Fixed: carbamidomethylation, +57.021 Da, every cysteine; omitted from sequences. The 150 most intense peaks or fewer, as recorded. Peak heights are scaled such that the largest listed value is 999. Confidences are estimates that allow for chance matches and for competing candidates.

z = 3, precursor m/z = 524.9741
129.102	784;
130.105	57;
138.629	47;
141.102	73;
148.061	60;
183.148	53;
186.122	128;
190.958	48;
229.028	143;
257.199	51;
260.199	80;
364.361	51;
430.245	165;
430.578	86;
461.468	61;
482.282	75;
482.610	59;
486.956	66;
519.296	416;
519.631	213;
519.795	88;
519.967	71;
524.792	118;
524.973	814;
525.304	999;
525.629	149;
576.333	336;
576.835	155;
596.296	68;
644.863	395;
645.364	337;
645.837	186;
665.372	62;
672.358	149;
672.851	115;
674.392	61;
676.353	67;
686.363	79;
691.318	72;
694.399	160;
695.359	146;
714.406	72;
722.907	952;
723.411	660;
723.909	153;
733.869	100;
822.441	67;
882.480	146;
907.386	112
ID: KGVHLRPVNQTARP, 90%
Modifications: none
Formula: C68H117N25O18
Error: -0.2 ppm
Cleavages seen: 6 of 13
Protein match: Shootin-1 (SHTN1, A0MZ66)
Residues: 419-432
Taxon: Homo sapiens
What each peak is: 186.122 -> b2; 257.199 -> a3; 430.245 -> y11^3; 430.578 -> y11^3 isotope; 519.296 -> precursor-NH3^3; 519.631 -> precursor-NH3^3 isotope; 519.967 -> precursor-NH3^3 2nd isotope; 524.973 -> precursor^3; 525.304 -> precursor^3 isotope; 576.333 -> y10^2; 576.835 -> y10^2 isotope; 644.863 -> y11^2; 645.364 -> y11^2 isotope; 686.363 -> y6; 694.399 -> y12^2; 714.406 -> y13-NH3^2; 722.907 -> y13^2; 723.411 -> y13^2 isotope; 723.909 -> y13^2 2nd isotope; 882.480 -> y8

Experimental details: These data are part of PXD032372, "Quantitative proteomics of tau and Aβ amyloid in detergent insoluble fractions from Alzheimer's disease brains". Material from Homo sapiens was analysed. Sample conditions: material: frontal cortex; clinical group: Alzheimer's disease. The digesting enzyme was Lys-N. Measured on Orbitrap Eclipse (HCD).